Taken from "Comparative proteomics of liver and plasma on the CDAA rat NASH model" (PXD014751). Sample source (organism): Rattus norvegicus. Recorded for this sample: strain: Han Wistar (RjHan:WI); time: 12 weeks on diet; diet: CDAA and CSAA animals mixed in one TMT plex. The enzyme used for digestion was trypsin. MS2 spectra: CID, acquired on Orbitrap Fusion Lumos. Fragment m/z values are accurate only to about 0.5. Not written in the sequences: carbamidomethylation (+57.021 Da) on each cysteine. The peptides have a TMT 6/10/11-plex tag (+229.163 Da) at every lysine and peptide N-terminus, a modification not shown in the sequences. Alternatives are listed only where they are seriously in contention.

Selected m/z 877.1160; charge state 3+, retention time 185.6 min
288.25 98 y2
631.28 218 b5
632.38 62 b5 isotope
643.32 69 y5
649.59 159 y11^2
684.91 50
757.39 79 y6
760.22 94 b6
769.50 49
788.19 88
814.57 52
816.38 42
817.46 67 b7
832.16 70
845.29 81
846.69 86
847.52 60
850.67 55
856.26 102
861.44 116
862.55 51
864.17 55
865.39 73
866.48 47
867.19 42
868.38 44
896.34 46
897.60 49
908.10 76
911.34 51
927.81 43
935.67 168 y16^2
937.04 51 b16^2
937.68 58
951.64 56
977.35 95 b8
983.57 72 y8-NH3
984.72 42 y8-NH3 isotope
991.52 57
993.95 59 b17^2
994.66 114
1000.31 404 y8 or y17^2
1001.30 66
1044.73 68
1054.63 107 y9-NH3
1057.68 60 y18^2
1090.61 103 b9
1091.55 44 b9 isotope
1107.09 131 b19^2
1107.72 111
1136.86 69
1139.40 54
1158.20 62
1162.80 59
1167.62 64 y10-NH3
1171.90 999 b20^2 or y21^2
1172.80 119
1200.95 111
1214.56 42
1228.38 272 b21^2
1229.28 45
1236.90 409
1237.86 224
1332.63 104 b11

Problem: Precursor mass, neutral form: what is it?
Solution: 2628.326 Da, the result of (m/z minus 1.00728) times 3.

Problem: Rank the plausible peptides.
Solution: GAGTDEGCLIEILASRNPEEIR [99%]